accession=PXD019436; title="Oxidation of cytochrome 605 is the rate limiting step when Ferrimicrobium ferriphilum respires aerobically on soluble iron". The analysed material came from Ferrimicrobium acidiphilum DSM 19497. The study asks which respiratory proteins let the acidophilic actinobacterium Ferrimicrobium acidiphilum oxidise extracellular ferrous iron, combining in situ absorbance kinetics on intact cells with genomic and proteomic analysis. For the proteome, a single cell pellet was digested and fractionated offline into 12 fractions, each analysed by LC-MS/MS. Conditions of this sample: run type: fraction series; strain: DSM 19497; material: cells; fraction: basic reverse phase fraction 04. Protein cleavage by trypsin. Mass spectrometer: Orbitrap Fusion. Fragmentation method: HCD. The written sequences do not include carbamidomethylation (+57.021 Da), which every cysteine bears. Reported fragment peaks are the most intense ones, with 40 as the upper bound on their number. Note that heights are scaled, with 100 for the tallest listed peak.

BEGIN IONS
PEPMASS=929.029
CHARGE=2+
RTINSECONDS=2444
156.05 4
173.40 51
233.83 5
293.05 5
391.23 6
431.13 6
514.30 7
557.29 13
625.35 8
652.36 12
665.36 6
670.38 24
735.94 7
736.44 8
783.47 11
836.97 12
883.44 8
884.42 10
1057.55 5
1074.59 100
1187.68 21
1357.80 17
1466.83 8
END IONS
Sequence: ALSDLGLIPSTLREPFK
Match confidence: 90%
Molecular formula: C85H141N21O25
Monoisotopic mass: 1856.0407 Da
Share of listed intensity explained: 69%
Bond coverage: 7 of 16
Species: Ferrimicrobium acidiphilum
Ions assigned: {"1074.59": "y9", "670.38": "b7", "1187.68": "y10", "1357.80": "y12", "557.29": "b6", "836.97": "y15^2", "652.36": "b7-H2O", "783.47": "b8", "1466.83": "b14", "736.44": "y13^2 13C", "735.94": "y13^2", "391.23": "y3", "1057.55": "y9-NH3"}